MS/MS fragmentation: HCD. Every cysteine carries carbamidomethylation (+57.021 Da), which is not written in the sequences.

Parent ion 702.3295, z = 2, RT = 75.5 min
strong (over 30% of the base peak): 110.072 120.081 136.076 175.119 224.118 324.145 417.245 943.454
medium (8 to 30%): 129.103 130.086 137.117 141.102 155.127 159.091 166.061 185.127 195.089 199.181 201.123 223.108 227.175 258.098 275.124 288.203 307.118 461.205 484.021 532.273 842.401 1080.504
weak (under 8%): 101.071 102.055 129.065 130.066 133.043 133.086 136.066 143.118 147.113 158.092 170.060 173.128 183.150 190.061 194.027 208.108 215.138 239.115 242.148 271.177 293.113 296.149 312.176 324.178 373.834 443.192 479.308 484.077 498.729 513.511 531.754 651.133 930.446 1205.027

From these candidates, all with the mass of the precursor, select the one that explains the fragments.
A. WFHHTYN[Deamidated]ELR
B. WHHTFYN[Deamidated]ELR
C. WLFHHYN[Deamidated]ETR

B, i.e. WHHTFYN[Deamidated]ELR.

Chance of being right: 99%
What each peak is: 110.07 -> H immonium | 324.15 -> b2 | 136.08 -> Y immonium | 417.25 -> y3 | 175.12 -> y1 | 943.45 -> y7 | 120.08 -> F immonium | 288.20 -> y2 | 159.09 -> W immonium | 532.27 -> y4 | 1080.50 -> y8 | 842.40 -> y6 | 275.12 -> internal-HH | 461.21 -> b3 | 296.15 -> a2 | 102.06 -> E immonium | 531.75 -> y8-H2O²⁺ | 443.19 -> b3-H2O | 239.12 -> internal-HT | 271.18 -> y2-NH3 | 158.09 -> y1-NH3